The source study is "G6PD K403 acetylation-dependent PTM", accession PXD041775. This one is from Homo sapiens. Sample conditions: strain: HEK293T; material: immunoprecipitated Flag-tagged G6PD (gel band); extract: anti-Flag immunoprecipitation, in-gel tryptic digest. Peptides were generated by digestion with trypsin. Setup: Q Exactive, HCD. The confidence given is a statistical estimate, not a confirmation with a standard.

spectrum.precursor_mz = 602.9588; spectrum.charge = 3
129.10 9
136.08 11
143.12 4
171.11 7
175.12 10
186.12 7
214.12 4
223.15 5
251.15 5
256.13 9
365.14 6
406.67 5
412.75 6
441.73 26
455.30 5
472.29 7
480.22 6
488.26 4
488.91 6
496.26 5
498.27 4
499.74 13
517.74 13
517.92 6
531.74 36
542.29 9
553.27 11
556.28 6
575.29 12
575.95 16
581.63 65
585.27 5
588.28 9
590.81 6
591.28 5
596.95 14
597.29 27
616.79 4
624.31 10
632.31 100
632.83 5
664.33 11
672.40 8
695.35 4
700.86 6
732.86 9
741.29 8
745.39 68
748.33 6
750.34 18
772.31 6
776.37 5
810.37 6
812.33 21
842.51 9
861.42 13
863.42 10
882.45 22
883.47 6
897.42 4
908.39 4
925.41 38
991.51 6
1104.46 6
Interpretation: [Formyl]-LNSHM[Oxidation]NALHLGSQANR (prob. 0.75)
Interpreted peaks:
m/z 175.12: y_1
m/z 488.26: y_4
m/z 575.29: y_5
m/z 632.31: y_6
m/z 745.39: y_7
m/z 882.45: y_8
m/z 441.73: y_8++
m/z 498.27: y_9++
m/z 590.81: y_11++
m/z 664.33: y_12++
m/z 732.86: y_13++
m/z 488.91: y_13+++
m/z 776.37: y_14++
m/z 517.92: y_14+++
m/z 256.13: b_2
m/z 480.22: b_4
m/z 741.29: b_6
m/z 812.33: b_7
m/z 406.67: b_7++
m/z 925.41: b_8
m/z 531.74: b_9++
m/z 588.28: b_10++
m/z 616.79: b_11++
m/z 700.86: y_13-CH4SO++
m/z 748.33: b_7-CH4SO
m/z 861.42: b_8-CH4SO
m/z 908.39: b_8-NH3
m/z 897.42: a_8
m/z 581.63: precursor-CH4SO+++
m/z 596.95: precursor-H2O+++
m/z 597.29: precursor-NH3+++
m/z 143.12: int. LG-CO
m/z 171.11: int. LG
m/z 223.15: int. LH-CO
m/z 251.15: int. LH